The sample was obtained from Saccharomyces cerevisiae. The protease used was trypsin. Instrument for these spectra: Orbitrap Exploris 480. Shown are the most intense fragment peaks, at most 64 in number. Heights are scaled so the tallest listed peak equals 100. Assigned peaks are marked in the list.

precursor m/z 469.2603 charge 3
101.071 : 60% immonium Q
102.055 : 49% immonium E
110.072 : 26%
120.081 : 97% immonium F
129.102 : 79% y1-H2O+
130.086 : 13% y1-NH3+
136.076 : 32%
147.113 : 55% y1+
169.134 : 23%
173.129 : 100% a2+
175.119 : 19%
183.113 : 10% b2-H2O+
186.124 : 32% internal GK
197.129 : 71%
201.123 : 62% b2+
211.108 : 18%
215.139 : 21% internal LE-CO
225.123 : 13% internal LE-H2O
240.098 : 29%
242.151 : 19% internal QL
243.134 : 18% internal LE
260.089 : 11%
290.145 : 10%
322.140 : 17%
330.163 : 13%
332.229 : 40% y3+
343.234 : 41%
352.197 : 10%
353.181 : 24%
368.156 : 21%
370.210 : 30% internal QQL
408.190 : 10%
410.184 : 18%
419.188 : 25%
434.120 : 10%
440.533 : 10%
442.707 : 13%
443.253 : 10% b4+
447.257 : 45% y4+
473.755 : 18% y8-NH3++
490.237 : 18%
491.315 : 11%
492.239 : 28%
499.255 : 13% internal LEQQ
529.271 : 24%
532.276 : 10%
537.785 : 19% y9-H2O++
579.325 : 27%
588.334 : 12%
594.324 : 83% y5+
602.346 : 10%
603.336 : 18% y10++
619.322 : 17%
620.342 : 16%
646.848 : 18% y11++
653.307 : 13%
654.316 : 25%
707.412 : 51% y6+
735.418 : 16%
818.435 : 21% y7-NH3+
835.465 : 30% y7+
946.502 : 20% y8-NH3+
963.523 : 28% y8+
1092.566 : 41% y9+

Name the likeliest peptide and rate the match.
LSLEQQLFDGKK (confident)

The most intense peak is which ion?
The signal at m/z 173.129 corresponds to a2+, namely the first 2 residues (LS), charge 1+, minus CO.

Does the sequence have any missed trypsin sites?
1: after K11.

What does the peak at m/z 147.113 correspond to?
m/z 147.113: y1+, the last residue (K), charge 1+.